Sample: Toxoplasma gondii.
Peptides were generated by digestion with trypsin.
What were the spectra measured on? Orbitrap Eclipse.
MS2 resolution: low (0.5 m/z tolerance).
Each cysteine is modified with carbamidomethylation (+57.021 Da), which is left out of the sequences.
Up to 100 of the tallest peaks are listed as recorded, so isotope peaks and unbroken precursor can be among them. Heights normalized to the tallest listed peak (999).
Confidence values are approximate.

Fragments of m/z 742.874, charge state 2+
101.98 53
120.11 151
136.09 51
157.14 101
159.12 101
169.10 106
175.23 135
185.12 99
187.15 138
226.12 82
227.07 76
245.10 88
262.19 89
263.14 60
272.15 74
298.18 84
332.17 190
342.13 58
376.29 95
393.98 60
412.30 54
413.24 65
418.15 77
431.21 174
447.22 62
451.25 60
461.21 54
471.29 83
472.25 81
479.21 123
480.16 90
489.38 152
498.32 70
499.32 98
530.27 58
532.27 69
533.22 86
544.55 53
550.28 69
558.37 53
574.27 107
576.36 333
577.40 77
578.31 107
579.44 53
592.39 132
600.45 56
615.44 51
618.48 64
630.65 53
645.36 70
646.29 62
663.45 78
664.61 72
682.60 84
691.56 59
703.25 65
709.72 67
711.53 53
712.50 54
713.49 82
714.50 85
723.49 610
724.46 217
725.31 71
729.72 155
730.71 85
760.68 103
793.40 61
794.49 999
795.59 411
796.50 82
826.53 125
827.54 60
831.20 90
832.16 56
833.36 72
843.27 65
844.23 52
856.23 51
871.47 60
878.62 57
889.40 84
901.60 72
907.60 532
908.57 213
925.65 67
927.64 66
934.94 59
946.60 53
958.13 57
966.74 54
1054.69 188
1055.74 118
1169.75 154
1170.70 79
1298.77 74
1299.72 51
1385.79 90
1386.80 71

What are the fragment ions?
y1 = 175.23; y2 = 262.19; y5 = 489.38; y6 = 576.36; y7 = 723.49; y8 = 794.49; y9 = 907.60; y10 = 1054.69; y11 = 1169.75; y12 = 1298.77; y13 = 1385.79; b2 = 187.15; b4 = 431.21; b5 = 578.31; b6 = 691.56; y1-H2O = 157.14; y5-H2O = 471.29; y6-H2O = 558.37; b2-H2O = 169.10; b3-H2O = 298.18; b4-H2O = 413.24; a2 = 159.12; a5 = 550.28; a6 = 663.45; immonium F = 120.11; y6 isotope = 577.40; b5 isotope = 579.44; y7 isotope = 724.46; y8 isotope = 795.59; y9 isotope = 908.57; y10 isotope = 1055.74; y11 isotope = 1170.70; y12 isotope = 1299.72; y13 isotope = 1386.80

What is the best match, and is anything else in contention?
VSEDFLAFSAGVSR
Chance of being right: 99%

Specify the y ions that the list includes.
y1, y2, y5, y6, y7, y8, y9, y10, y11, y12 and y13.

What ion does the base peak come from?
The peak at m/z 794.49 is assigned to y8, which represents the last 8 residues (AFSAGVSR), charge 1+.

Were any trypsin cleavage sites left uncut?
It has none.

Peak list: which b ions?
b2, b4, b5 and b6.